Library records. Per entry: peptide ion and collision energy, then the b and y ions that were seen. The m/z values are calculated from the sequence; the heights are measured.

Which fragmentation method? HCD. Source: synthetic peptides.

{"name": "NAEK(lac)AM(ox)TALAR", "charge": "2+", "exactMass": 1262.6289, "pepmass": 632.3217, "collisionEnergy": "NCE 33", "peaks": [[175.119,100,"y1"],[186.087,45,"b2"],[246.156,21,"y2"],[315.130,71,"b3"],[359.240,18,"y3"],[430.277,17,"y4"],[475.260,14,"y8 2+"],[515.246,8,"b4"],[531.325,22,"y5"],[678.360,36,"y6"],[749.397,100,"y7"],[949.514,36,"y8"],[1078.556,25,"y9"]]}

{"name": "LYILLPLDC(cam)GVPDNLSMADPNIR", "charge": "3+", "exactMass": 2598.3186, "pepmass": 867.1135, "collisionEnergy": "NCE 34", "peaks": [[175.119,11,"y1"],[277.155,32,"b2"],[288.203,2,"y2"],[390.239,38,"b3"],[402.246,1,"y3"],[499.299,100,"y4"],[503.323,17,"b4"],[616.407,4,"b5"],[671.825,2,"y12 2+"],[685.363,15,"y6"],[816.403,12,"y7"],[903.435,36,"y8"],[1016.519,6,"y9"],[1130.562,7,"y10"],[1245.589,4,"y11"],[1342.642,36,"y12"],[1498.732,2,"y14"]]}

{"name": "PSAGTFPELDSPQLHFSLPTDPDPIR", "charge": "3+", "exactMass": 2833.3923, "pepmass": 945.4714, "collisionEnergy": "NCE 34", "peaks": [[175.119,15,"y1"],[185.092,13,"b2"],[256.129,8,"b3"],[288.203,1,"y2"],[313.151,11,"b4"],[385.256,100,"y3"],[414.198,7,"b5"],[561.267,8,"b6"],[597.336,96,"y5"],[697.857,2,"y12 2+"],[712.362,1,"y6"],[787.362,1,"b8"],[789.383,2,"b15 2+"],[813.410,1,"y7"],[818.428,2,"y14 2+"],[866.954,4,"y15 2+"],[900.446,1,"b9"],[910.463,37,"y8"],[910.471,37,"y16 2+"],[967.984,2,"y17 2+"],[1015.473,3,"b10"],[1023.547,7,"y9"],[1024.526,5,"y18 2+"],[1089.047,1,"y19 2+"],[1102.505,1,"b11"],[1110.579,21,"y10"],[1119.539,1,"b21 2+"],[1137.574,15,"y20 2+"],[1211.108,3,"y21 2+"],[1225.579,1,"b23 2+"],[1257.647,19,"y11"],[1325.661,1,"y24 2+"],[1327.616,1,"b13"],[1394.706,14,"y12"],[1507.790,3,"y13"],[1732.902,3,"y15"],[1934.961,1,"y17"]]}

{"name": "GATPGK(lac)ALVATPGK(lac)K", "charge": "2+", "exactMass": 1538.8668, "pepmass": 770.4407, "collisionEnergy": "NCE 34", "peaks": [[129.066,3,"b2"],[147.113,7,"y1"],[230.114,9,"b3"],[327.166,1,"b4"],[347.229,8,"y2"],[384.188,1,"b5"],[404.250,7,"y3"],[501.303,100,"y4"],[578.850,2,"y10 2+"],[584.304,2,"b6"],[597.330,1,"b13 2+"],[602.351,25,"y5"],[607.361,1,"y11 2+"],[655.888,52,"y12 2+"],[673.388,38,"y6"],[706.411,7,"y13 2+"],[768.425,2,"b8"],[772.456,36,"y7"],[885.540,37,"y8"],[956.578,47,"y9"],[1039.578,1,"b11"],[1156.694,10,"y10"],[1213.715,19,"y11"],[1310.768,22,"y12"]]}

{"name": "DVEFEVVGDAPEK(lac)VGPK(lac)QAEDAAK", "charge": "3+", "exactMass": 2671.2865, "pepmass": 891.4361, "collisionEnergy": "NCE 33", "peaks": [[147.113,10,"y1"],[215.103,22,"b2"],[218.150,9,"y2"],[289.187,6,"y3"],[344.145,29,"b3"],[404.214,6,"y4"],[491.214,14,"b4"],[515.264,18,"y9 2+"],[533.257,5,"y5"],[543.775,14,"y10 2+"],[593.309,4,"y11 2+"],[604.294,20,"y6"],[620.256,22,"b5"],[693.367,4,"y12 2+"],[719.325,22,"b6"],[732.352,10,"y7"],[806.415,17,"y14 2+"],[818.393,6,"b7"],[841.933,3,"y15 2+"],[875.415,2,"b8"],[932.468,5,"y8"],[977.492,2,"y18 2+"],[1029.521,27,"y9"],[1061.479,4,"b10"],[1086.543,100,"y10"],[1185.611,30,"y11"],[1385.727,6,"y12"],[1611.822,8,"y14"]]}

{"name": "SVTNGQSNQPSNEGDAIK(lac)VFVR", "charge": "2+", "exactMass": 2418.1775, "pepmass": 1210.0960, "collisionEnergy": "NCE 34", "peaks": [[175.119,55,"y1"],[187.108,6,"b2"],[274.187,13,"y2"],[288.155,8,"b3"],[421.256,53,"y3"],[459.220,13,"b5"],[520.324,27,"y4"],[720.440,33,"y5"],[833.524,14,"y6"],[904.561,33,"y7"],[916.412,9,"b9"],[1076.610,29,"y9"],[1205.652,12,"y10"],[1319.695,8,"y11"],[1406.727,11,"y12"],[1503.780,100,"y13"],[1631.839,11,"y14"],[1832.914,6,"y16"]]}

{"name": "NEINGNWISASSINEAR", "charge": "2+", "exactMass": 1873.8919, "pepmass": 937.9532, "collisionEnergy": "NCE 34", "peaks": [[175.119,100,"y1"],[244.093,65,"b2"],[246.156,20,"y2"],[357.177,14,"b3"],[471.220,13,"b4"],[489.242,24,"y4"],[528.241,13,"b5"],[689.358,9,"y6"],[776.390,21,"y7"],[847.427,11,"y8"],[934.459,78,"y9"],[1047.543,39,"y10"],[1233.622,14,"y11"],[1404.687,12,"y13"]]}

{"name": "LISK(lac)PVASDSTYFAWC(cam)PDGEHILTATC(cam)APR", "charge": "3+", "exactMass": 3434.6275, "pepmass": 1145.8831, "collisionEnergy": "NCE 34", "peaks": [[175.119,40,"y1"],[227.175,100,"b2"],[272.172,46,"y2"],[314.207,44,"b3"],[343.209,13,"y3"]]}

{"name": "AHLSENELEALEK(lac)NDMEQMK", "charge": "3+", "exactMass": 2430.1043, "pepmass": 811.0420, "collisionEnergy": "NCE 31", "peaks": [[147.113,48,"y1"],[209.103,17,"b2"],[268.131,6,"y4 2+"],[278.153,25,"y2"],[322.187,8,"b3"],[406.212,9,"y3"],[409.219,2,"b4"],[447.719,15,"b8 2+"],[512.241,19,"b9 2+"],[535.254,15,"y4"],[538.262,12,"b5"],[547.759,11,"b10 2+"],[548.244,6,"y8 2+"],[604.301,3,"b11 2+"],[652.305,25,"b6"],[666.295,26,"y5"],[669.307,5,"y10 2+"],[704.826,2,"y11 2+"],[781.348,100,"b7"],[894.432,37,"b8"],[895.365,37,"y7"],[1023.474,28,"b9"],[1077.486,2,"b18 2+"],[1094.511,69,"b10"],[1095.481,73,"y8"],[1180.541,7,"y19 2+"],[1207.595,15,"b11"],[1224.524,47,"y9"],[1336.638,13,"b12"],[1337.608,18,"y10"],[1536.754,4,"b13"],[1537.687,4,"y12"],[1650.771,1,"y13"],[1650.797,1,"b14"]]}

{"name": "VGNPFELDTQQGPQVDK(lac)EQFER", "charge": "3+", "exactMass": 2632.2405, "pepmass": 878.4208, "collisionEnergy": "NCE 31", "peaks": [[157.097,31,"b2"],[175.119,69,"y1"],[226.119,57,"y3 2+"],[271.140,34,"b3"],[304.162,28,"y2"],[368.193,3,"b4"],[451.230,28,"y3"],[454.727,5,"y6 2+"],[512.241,23,"y7 2+"],[515.261,7,"b5"],[561.775,2,"y8 2+"],[579.289,20,"y4"],[644.304,62,"b6"],[674.331,18,"y10 2+"],[702.841,9,"y11 2+"],[708.331,63,"y5"],[757.388,21,"b7"],[766.871,3,"y12 2+"],[872.415,17,"b8"],[908.447,51,"y6"],[963.466,14,"b17 2+"],[973.463,9,"b9"],[995.479,4,"y16 2+"],[1023.474,100,"y7"],[1101.521,23,"b10"],[1122.543,36,"y8"],[1165.550,2,"b20 2+"],[1182.061,10,"y19 2+"],[1229.580,12,"b11"],[1250.601,23,"y9"],[1267.593,5,"y21 2+"],[1286.601,8,"b12"],[1347.654,30,"y10"],[1404.675,31,"y11"],[1532.734,10,"y12"],[1761.840,3,"y14"]]}

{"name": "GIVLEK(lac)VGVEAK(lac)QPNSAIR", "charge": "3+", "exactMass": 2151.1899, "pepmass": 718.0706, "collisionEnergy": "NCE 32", "peaks": [[171.113,17,"b2"],[175.119,43,"y1"],[270.181,45,"b3"],[288.203,12,"y2"],[329.188,35,"y6 2+"],[359.240,1,"y3"],[383.265,7,"b4"],[446.272,14,"y4"],[493.275,1,"y8 2+"],[512.308,1,"b5"],[560.315,7,"y5"],[657.368,100,"y6"],[671.360,2,"y12 2+"],[712.424,8,"b6"],[785.426,36,"y7"],[811.492,9,"b7"],[820.952,3,"y14 2+"],[868.514,1,"b8"],[967.582,10,"b9"],[985.543,7,"y8"],[1056.580,4,"y9"],[1167.662,8,"b11"],[1185.622,9,"y10"],[1341.712,2,"y12"]]}

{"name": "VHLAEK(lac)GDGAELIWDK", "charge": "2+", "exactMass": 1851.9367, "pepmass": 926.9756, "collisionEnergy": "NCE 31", "peaks": [[147.113,21,"y1"],[237.135,100,"b2"],[262.140,20,"y2"],[350.219,61,"b3"],[421.256,11,"b4"],[448.219,43,"y3"],[490.246,1,"b9 2+"],[525.764,2,"b10 2+"],[550.298,9,"b5"],[561.303,12,"y4"],[590.286,2,"b11 2+"],[646.828,1,"b12 2+"],[674.387,6,"y5"],[703.370,1,"b13 2+"],[716.851,1,"y12 2+"],[750.414,12,"b6"],[803.430,5,"y6"],[807.436,3,"b7"],[808.912,1,"y14 2+"],[874.467,1,"y7"],[877.441,8,"y15 2+"],[922.463,5,"b8"],[931.488,12,"y8"],[979.484,1,"b9"],[1046.515,1,"y9"],[1050.521,4,"b10"],[1103.537,15,"y10"],[1179.564,9,"b11"],[1292.648,11,"b12"],[1303.653,11,"y11"],[1405.732,10,"b13"],[1432.695,5,"y12"],[1503.733,14,"y13"],[1591.812,1,"b14"],[1616.817,7,"y14"],[1706.838,3,"b15"]]}